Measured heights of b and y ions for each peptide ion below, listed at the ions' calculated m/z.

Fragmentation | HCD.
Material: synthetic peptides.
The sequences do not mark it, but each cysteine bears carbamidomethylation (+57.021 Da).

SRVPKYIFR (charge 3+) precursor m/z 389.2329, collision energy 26
175.119;12 "y(1)" / 218.139;2 "y(3)(2+)" / 220.634;2 "b(4)(2+)" / 244.140;19 "b(2)" / 284.682;13 "b(5)(2+)" /
299.671;19 "y(4)(2+)" / 322.187;62 "y(2)" / 343.209;95 "b(3)" / 366.214;41 "b(6)(2+)" / 412.245;6 "y(6)(2+)" /
422.756;7 "b(7)(2+)" / 435.271;100 "y(3)" / 440.262;8 "b(4)" / 461.779;2 "y(7)(2+)" / 568.357;62 "b(5)" /
598.335;100 "y(4)" / 726.430;6 "y(5)" / 731.420;4 "b(6)"

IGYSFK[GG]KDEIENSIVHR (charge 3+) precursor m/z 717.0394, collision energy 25
171.113;24 "b(2)" / 175.119;31 "y(1)" / 312.178;26 "y(2)" / 334.176;17 "b(3)" / 363.206;16 "y(6)(2+)" /
411.246;48 "y(3)" / 421.208;14 "b(4)" / 427.728;20 "y(7)(2+)" / 484.270;17 "y(8)(2+)" / 524.330;34 "y(4)" /
591.793;33 "b(9)(2+)" / 611.362;48 "y(5)" / 648.335;31 "b(10)(2+)" / 670.352;23 "y(11)(2+)" / 712.856;29 "b(11)(2+)" /
725.405;99 "y(6)" / 769.878;16 "b(12)(2+)" / 791.421;30 "y(12)(2+)" / 810.414;14 "b(6)" / 813.394;32 "b(13)(2+)" /
854.448;99 "y(7)" / 864.955;46 "y(13)(2+)" / 908.471;100 "y(14)(2+)" / 967.532;27 "y(8)" / 988.000;17 "b(16)(2+)" /
990.003;23 "y(15)(2+)" / 1018.513;83 "y(16)(2+)" / 1182.579;27 "b(9)" / 1295.663;15 "b(10)"

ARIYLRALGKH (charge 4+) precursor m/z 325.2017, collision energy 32
156.077;100 "y(1)" / 228.146;55 "b(2)" / 284.172;1 "y(2)" / 341.193;3 "y(3)" / 341.230;22 "b(3)" /
387.243;30 "b(6)(2+)" / 397.753;14 "y(7)(2+)" / 409.588;2 "y(10)(3+)" / 422.761;3 "b(7)(2+)" / 479.285;5 "y(8)(2+)" /
504.293;7 "b(4)" / 525.314;2 "y(5)" / 617.377;4 "b(5)"

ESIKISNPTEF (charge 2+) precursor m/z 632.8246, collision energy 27
166.086;50 "y(1)" / 217.082;10 "b(2)" / 295.129;21 "y(2)" / 330.166;4 "b(3)" / 386.714;2 "b(7)(2+)" /
396.177;5 "y(3)" / 435.240;6 "b(8)(2+)" / 458.261;6 "b(4)" / 468.245;32 "y(8)(2+)" / 485.764;12 "b(9)(2+)" /
493.229;59 "y(4)" / 550.285;6 "b(10)(2+)" / 571.345;17 "b(5)" / 607.272;10 "y(5)" / 658.377;16 "b(6)" /
694.304;2 "y(6)" / 772.420;100 "b(7)" / 807.388;2 "y(7)" / 869.473;4 "b(8)" / 935.483;20 "y(8)" /
970.520;33 "b(9)" / 1048.567;4 "y(9)" / 1099.563;14 "b(10)"

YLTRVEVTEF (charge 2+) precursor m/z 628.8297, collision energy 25
166.086;74 "y(1)" / 277.155;15 "b(2)" / 295.129;23 "y(2)" / 381.711;3 "b(6)(2+)" / 396.177;24 "y(3)" /
431.245;7 "b(7)(2+)" / 481.769;13 "b(8)(2+)" / 495.245;4 "y(4)" / 534.303;5 "b(4)" / 546.290;17 "b(9)(2+)" /
633.372;5 "b(5)" / 762.414;42 "b(6)" / 861.483;100 "b(7)" / 879.457;2 "y(7)" / 962.531;94 "b(8)" /
980.505;33 "y(8)" / 1091.573;96 "b(9)" / 1093.589;3 "y(9)"

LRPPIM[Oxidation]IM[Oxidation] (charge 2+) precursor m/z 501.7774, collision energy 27
166.053;70 "y(1)" / 270.192;72 "b(2)" / 279.137;52 "y(2)" / 289.195;1 "b(5)(2+)" / 362.712;41 "b(6)(2+)" /
367.245;1 "b(3)" / 419.254;8 "b(7)(2+)" / 426.173;11 "y(3)" / 445.235;2 "y(7)(2+)" / 577.382;27 "b(5)" /
636.310;2 "y(5)" / 724.417;74 "b(6)" / 733.362;100 "y(6)" / 837.502;39 "b(7)" / 889.463;2 "y(7)"

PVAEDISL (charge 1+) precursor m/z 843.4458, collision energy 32
197.128;38 "b(2)" / 219.134;5 "y(2)" / 268.166;31 "b(3)" / 332.218;2 "y(3)" / 397.208;30 "b(4)" /
512.235;100 "b(5)" / 625.319;13 "b(6)" / 712.351;6 "b(7)"

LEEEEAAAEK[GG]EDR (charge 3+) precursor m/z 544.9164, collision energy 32
175.119;20 "y(1)" / 243.134;50 "b(2)" / 290.146;20 "y(2)" / 331.167;5 "y(4)(2+)" / 372.177;9 "b(3)" /
395.688;5 "y(5)(2+)" / 419.188;29 "y(3)" / 431.207;21 "y(6)(2+)" / 466.725;11 "y(7)(2+)" / 501.219;5 "b(4)" /
502.244;11 "y(8)(2+)" / 566.765;4 "y(9)(2+)" / 630.262;6 "b(5)" / 631.286;5 "y(10)(2+)" / 661.326;56 "y(4)" /
695.808;7 "y(11)(2+)" / 701.299;8 "b(6)" / 760.329;6 "y(12)(2+)" / 772.336;16 "b(7)" / 790.369;65 "y(5)" /
843.373;7 "b(8)" / 861.406;100 "y(6)" / 932.443;79 "y(7)" / 1003.480;46 "y(8)" / 1132.523;24 "y(9)" /
1261.566;5 "y(10)"

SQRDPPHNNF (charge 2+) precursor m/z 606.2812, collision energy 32
216.098;3 "b(2)" / 280.129;2 "y(2)" / 292.643;3 "b(5)(2+)" / 341.169;5 "b(6)(2+)" / 372.199;5 "b(3)" /
394.172;4 "y(3)" / 409.699;18 "b(7)(2+)" / 466.720;29 "b(8)(2+)" / 487.226;100 "b(4)" / 523.742;18 "b(9)(2+)" /
531.231;7 "y(4)" / 584.279;15 "b(5)" / 628.284;5 "y(5)" / 681.331;5 "b(6)" / 725.337;37 "y(6)" /
818.390;22 "b(7)" / 932.433;3 "b(8)" / 996.465;2 "y(8)"

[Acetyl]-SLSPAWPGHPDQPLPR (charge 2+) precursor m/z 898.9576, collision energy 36
175.119;23 "y(1)" / 243.134;13 "b(2)" / 272.172;11 "y(2)" / 330.166;28 "b(3)" / 385.256;3 "y(3)" /
427.219;12 "b(4)" / 480.257;8 "y(8)(2+)" / 482.309;18 "y(4)" / 498.256;13 "b(5)" / 557.294;21 "y(10)(2+)" /
610.367;56 "y(5)" / 650.333;5 "y(11)(2+)" / 684.335;3 "b(6)" / 725.394;4 "y(6)" / 734.378;3 "y(13)(2+)" /
822.447;57 "y(7)" / 834.436;9 "y(15)(2+)" / 959.506;5 "y(8)" / 1016.527;12 "y(9)" / 1113.580;100 "y(10)" /
1299.659;6 "y(11)" / 1370.696;3 "y(12)" / 1467.749;11 "y(13)"

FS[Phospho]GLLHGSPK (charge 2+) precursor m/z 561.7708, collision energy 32
147.113;20 "y(1)" / 244.166;74 "y(2)" / 263.143;9 "y(5)(2+)" / 315.074;5 "b(2)" / 319.685;20 "y(6)(2+)" /
331.198;16 "y(3)" / 368.165;3 "b(6)(2+)" / 376.227;4 "y(7)(2+)" / 388.219;53 "y(4)" / 404.737;12 "y(8)(2+)" /
485.180;5 "b(4)" / 525.278;100 "y(5)" / 638.362;70 "y(6)" / 751.446;16 "y(7)" / 808.468;18 "y(8)" /
976.429;15 "b(9)"

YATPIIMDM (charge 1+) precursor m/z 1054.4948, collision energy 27
235.108;7 "b(2)" / 265.085;9 "y(2)" / 336.155;16 "b(3)" / 396.126;7 "y(3)" / 433.208;6 "b(4)" /
509.210;13 "y(4)" / 546.292;45 "b(5)" / 659.376;37 "b(6)" / 719.347;100 "y(6)" / 790.417;14 "b(7)" /
820.394;18 "y(7)" / 905.444;10 "b(8)"

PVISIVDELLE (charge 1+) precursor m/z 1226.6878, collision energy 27
197.128;36 "b(2)" / 261.145;2 "y(2)" / 310.213;57 "b(3)" / 397.245;66 "b(4)" / 510.329;49 "b(5)" /
609.397;52 "b(6)" / 724.424;58 "b(7)" / 853.467;100 "b(8)" / 966.551;80 "b(9)" / 1079.635;23 "b(10)"